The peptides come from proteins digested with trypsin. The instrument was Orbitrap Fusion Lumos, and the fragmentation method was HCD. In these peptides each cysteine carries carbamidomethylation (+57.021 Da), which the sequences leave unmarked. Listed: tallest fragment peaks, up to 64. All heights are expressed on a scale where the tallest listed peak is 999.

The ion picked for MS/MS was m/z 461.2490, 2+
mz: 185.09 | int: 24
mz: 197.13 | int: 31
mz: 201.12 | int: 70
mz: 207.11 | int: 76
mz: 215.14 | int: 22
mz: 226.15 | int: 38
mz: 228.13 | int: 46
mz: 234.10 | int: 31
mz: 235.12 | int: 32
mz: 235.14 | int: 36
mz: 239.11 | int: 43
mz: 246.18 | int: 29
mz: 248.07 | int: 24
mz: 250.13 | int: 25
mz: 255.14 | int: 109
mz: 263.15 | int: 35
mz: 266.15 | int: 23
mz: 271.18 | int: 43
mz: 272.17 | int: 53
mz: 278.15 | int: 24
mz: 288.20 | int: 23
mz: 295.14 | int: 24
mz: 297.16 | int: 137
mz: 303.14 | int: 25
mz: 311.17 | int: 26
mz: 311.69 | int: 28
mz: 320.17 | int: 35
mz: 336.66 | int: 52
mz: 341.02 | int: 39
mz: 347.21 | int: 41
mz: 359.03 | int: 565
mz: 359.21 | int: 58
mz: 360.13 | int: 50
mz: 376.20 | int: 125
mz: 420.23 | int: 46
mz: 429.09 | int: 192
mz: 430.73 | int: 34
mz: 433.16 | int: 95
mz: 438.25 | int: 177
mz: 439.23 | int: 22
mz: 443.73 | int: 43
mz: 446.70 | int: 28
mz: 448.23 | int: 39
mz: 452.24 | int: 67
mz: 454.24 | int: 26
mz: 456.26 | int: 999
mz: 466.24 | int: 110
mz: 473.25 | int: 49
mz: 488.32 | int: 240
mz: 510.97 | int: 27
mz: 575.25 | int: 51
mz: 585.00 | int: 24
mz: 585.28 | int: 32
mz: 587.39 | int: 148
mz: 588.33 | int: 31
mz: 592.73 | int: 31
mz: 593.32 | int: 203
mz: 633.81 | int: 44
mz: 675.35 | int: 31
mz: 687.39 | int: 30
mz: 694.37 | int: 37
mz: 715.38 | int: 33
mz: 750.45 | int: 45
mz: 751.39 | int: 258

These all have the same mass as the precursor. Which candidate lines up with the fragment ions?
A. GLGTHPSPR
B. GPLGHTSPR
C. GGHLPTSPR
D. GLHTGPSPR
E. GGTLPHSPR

Answer: A (GLGTHPSPR).

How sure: almost certain
Peak labels: 185.09 = internal PS; 228.13 = b3; 235.12 = internal HP; 239.11 = internal TH; 255.14 = y2-NH3; 272.17 = y2; 297.16 = y5++; 311.17 = b4-H2O; 359.21 = y3; 376.20 = y7++; 438.25 = y4-H2O; 439.23 = y4-NH3; 448.23 = b5-H2O; 452.24 = precursor-H2O++; 456.26 = y4; 466.24 = b5; 593.32 = y5; 694.37 = y6; 751.39 = y7